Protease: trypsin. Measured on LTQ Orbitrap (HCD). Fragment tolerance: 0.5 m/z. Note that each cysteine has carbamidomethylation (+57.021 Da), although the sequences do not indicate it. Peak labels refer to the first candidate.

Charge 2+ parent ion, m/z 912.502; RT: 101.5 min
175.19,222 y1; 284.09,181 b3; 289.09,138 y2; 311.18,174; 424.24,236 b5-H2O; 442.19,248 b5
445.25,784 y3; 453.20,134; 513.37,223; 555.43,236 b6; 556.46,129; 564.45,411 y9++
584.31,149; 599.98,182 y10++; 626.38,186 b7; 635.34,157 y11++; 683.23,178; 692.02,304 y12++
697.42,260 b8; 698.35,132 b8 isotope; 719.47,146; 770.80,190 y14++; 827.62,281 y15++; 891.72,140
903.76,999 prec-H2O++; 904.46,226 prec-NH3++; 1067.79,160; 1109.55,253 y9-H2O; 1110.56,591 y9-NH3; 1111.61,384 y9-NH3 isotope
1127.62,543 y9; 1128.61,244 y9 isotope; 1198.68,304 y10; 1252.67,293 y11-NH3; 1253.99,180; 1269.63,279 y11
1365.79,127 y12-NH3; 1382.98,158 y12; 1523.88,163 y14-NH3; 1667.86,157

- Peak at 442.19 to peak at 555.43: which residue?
  The peaks are 113.24 apart, matching leucine or isoleucine (L/I) with residue mass 113.08.

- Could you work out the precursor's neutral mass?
  First m/z − 1.00728, then × 2: 1822.989 Da.

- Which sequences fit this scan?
  GLISALAAPVLEEDRNR (prob. 99%)